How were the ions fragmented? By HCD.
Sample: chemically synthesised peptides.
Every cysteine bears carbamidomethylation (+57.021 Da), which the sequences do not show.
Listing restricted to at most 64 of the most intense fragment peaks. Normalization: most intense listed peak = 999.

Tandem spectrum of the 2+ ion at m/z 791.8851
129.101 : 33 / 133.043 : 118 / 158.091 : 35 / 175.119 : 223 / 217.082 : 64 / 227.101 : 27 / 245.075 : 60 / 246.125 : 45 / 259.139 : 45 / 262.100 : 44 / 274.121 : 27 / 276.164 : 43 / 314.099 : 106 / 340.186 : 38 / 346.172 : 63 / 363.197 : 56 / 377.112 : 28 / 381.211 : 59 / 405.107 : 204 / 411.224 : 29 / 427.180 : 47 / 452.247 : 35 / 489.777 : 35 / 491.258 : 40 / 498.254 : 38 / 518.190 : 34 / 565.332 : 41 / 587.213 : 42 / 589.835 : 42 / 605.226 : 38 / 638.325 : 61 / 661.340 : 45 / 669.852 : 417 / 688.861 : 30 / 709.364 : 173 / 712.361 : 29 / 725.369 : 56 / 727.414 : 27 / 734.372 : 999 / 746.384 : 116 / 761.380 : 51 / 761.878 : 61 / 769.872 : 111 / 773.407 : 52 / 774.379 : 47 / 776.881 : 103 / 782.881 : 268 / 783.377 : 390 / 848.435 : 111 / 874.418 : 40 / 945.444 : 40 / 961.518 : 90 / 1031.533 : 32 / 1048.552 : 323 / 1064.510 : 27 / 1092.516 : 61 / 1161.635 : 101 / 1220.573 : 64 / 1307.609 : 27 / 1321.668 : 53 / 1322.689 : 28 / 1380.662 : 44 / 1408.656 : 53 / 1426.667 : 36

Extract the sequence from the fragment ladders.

A neutral mass of 1581.756 Da follows from the precursor at m/z 791.8851 with charge 2+.

Reading from the C-terminal end, the y series starts at water plus a proton (19.018):
y1 175.119: +156.101 = R
y2 276.164: +101.045 = T
y3 363.197: +87.033 = S
y4 491.258: +128.061 = Q
y5 638.325: +147.067 = F
y6 709.364: +71.039 = A
Last y -> MH+ (whole peptide): 873.40 = a stretch of undetermined residues

Here is the b series, read from the N-terminus and starting from a proton (1.007):
b2 245.075: +244.068 = tentatively D + E, order unknown
b3 405.107: +160.032 = C(+57.02)
b4 518.190: +113.083 = L/I
b5 605.226: +87.036 = S
b7 874.418: +269.192 = tentatively L/I + R, order unknown
b8 945.444: +71.026 = A
b9 1092.516: +147.072 = F
b10 1220.573: +128.057 = Q
b11 1307.609: +87.036 = S
b12 1408.656: +101.047 = T
The whole peptide (MH+ - H2O) lies 156.10 above the last b ion, matching R

Sequence with mass gaps: [gap 244.068]CLS[gap 269.192]AFQSTR. Leu and Ile weigh the same, so both are written L.

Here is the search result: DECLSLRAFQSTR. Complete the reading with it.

- DE: calculated 244.070, observed 244.068
- LR: calculated 269.185, observed 269.192
Its calculated mass is 1581.757 Da, and the precursor gives 1581.756.

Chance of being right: 0.99
Labelled peaks: y1 at 175.12, y2 at 276.16, y3 at 363.20, y4 at 491.26, y5 at 638.33, y6 at 709.36, y8^2 at 489.78, y10^2 at 589.84, y11^2 at 669.85, y12^2 at 734.37, b2 at 245.08, b3 at 405.11, b4 at 518.19, b5 at 605.23, b7 at 874.42, b8 at 945.44, b9 at 1092.52, b10 at 1220.57, b11 at 1307.61, b12 at 1408.66, y1-NH3 at 158.09, y2-NH3 at 259.14, y3-NH3 at 346.17, y7-NH3 at 848.44, y8-NH3 at 961.52, y9-NH3 at 1048.55, y10-NH3 at 1161.64, y11-NH3 at 1321.67, y11-NH3^2 at 661.34, y12-H2O^2 at 725.37, b5-H2O at 587.21, a2 at 217.08, a3 at 377.11, a12 at 1380.66, precursor-H2O^2 at 782.88, precursor-NH3^2 at 783.38, int(CL-CO) at 246.13, int(CL) at 274.12, imm. C(cam) at 133.04